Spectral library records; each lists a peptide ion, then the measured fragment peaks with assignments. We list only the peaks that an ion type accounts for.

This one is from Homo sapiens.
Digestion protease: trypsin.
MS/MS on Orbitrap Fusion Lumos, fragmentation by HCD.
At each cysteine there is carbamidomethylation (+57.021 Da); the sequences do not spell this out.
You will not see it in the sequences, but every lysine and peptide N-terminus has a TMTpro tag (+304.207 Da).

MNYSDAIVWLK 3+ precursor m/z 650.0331
136.076 28 imm. Y
159.092 36 imm. W
436.255 11 b1
451.320 99 y1
550.298 44 b2
564.404 67 y2
713.361 20 b3
750.483 44 y3
849.551 16 y4
915.419 59 b5
986.456 100 b6
1099.540 37 b7
1198.607 18 b8
Certainty: very strong

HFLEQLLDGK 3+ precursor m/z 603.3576
120.081 25 imm. F
221.640 6 b1²⁺
240.097 6 int(EQ-H2O)
243.134 3 int(LE)
258.108 5 int(EQ)
295.174 34 b2²⁺
305.214 6 whole tag
351.716 27 b3²⁺
371.192 6 int(LEQ)
414.278 6 a1
416.238 64 b4²⁺
442.273 55 b1
451.320 9 y1
471.262 6 b5-H2O²⁺
480.267 100 b5²⁺
508.341 55 y2
536.809 11 b6²⁺
561.347 7 a2
589.342 39 b2
605.358 5 y3-H2O
623.368 71 y3
674.431 3 a3
702.426 20 b3
718.441 3 y4-H2O
736.452 45 y4
803.473 4 a4
831.468 34 b4
849.536 12 y5
959.526 14 b5
Certainty: very strong

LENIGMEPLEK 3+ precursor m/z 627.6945
183.149 43 int(PL-CO)
211.144 11 int(PL)
261.090 6 int(ME)
305.214 12 whole tag
340.187 7 int(EPL)
390.304 7 a1
395.753 41 y4²⁺
418.299 22 b1
451.320 71 y1
547.341 25 b2
562.352 14 y2-H2O
580.363 89 y2
633.390 5 a3
661.384 100 b3
693.447 35 y3
746.473 12 a4
774.468 28 b4
790.499 84 y4
831.489 97 b5
901.531 6 y5-H2O
934.534 9 a6
962.530 27 b6
1063.578 9 a7
1091.571 37 b7
Certainty: very strong

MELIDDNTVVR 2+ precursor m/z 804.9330
175.119 78 y1
305.214 49 whole tag
436.255 22 b1
565.298 22 b2
588.346 100 y5
678.381 33 b3
703.373 64 y6
791.466 28 b4
Certainty: very strong

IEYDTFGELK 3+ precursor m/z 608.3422
120.081 78 imm. F
136.075 13 imm. Y
187.071 5 int(GE)
205.097 5 int(FG)
279.097 5 int(YD)
305.214 10 whole tag
334.139 6 int(FGE)
390.303 4 a1
418.298 26 b1
451.320 100 y1
547.341 40 b2
564.404 45 y2
693.446 10 y3
710.404 19 b3
732.458 5 y4-H2O
750.468 34 y4
825.431 54 b4
897.537 5 y5
908.469 39 b5-H2O
926.479 46 b5
1130.568 7 b7
1259.611 6 b8
Certainty: very strong